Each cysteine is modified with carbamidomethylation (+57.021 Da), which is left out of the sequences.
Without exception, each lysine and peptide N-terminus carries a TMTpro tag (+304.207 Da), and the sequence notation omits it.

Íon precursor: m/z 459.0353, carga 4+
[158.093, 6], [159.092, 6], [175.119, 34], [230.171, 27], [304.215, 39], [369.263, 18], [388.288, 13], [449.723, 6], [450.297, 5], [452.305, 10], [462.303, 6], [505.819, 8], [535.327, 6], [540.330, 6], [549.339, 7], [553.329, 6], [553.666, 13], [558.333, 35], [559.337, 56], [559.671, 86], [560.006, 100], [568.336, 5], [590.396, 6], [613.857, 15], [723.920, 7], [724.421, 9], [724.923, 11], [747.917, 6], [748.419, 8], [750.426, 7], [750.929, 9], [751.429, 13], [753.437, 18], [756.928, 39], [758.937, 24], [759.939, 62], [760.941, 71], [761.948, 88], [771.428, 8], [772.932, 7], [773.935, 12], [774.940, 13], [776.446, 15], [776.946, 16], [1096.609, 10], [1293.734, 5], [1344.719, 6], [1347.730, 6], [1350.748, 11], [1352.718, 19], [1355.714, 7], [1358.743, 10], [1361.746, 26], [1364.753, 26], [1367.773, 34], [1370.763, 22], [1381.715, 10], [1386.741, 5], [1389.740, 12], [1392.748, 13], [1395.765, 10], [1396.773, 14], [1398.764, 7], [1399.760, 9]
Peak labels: {"y1": 175.119, "y2(2+)": 304.215, "y6": 1096.609, "b1(2+)": 369.263, "b2(2+)": 462.303, "b3(2+)": 505.819, "b4(2+)": 549.339, "b5(2+)": 613.857, "y1-17": 158.093, "y2-17": 590.396, "b4-18(2+)": 540.330, "imm. W": 159.092}
Putative peptide: KWSSEKR (prob. 0.90)
Modified residues: only the fixed ones
Chemical formula: C64[13C]21H140N16[15N]6O21
Calculated mass: 1832.1090 Da
Precursor mass error: +1.7 ppm
Matched intensity: 13%
Bond coverage: 6 of 6
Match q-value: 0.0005
Residues whose order the peaks leave open: none

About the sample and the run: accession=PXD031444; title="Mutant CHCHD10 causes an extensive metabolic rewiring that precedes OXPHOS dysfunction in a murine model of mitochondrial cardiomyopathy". The sample comes from Mus musculus. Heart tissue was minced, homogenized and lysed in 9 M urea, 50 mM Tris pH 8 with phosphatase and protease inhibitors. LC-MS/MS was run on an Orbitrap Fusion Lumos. Sample conditions: material: heart. Proteins were proteolysed with trypsin. Which instrument and fragmentation? Orbitrap Fusion Lumos and HCD.